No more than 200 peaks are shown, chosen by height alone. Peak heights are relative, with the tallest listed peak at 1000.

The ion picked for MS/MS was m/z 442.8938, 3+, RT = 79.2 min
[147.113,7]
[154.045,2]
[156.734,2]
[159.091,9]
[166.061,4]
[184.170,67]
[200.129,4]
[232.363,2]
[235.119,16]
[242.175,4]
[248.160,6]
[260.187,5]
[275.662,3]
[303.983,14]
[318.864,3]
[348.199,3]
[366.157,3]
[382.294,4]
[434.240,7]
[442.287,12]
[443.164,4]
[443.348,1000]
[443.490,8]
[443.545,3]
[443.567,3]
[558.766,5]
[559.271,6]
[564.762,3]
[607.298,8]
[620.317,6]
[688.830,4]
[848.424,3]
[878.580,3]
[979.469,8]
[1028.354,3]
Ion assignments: y1 at 147.113, y2 at 248.160, y3 at 434.240, y4 at 620.317, y6 at 848.424, y7 at 979.469, y8 2+ at 558.766, y9 2+ at 607.298, b3 at 348.199, internal-PHM at 366.157, imm(W) at 159.091, y8 2+ isotope at 559.271
Top hit: LPHMVEWWTK
Conf.: secure, 99%
Mods: none; Elemental formula: C64H91N15O14S; Monoisotopic mass: 1325.6591 Da; Precursor mass error: +0.4 ppm; Share of listed intensity explained: 6%; Bond coverage: 8 of 9; Protein match: 5'-nucleotidase (NT5C3B, F1MLB9); Position in protein: 99-108; Protein's organism: Bos taurus; Measured neutral mass: 1325.660 Da; Residues whose order the peaks leave open: V5-E6

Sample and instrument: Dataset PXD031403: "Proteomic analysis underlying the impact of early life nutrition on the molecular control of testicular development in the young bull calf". The material is from Bos taurus. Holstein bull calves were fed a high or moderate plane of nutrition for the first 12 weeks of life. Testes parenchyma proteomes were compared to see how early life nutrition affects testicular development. Conditions of this sample: material: testes parenchyma. Proteins were digested with trypsin. Instrument used: Q Exactive. Fragmentation used: HCD.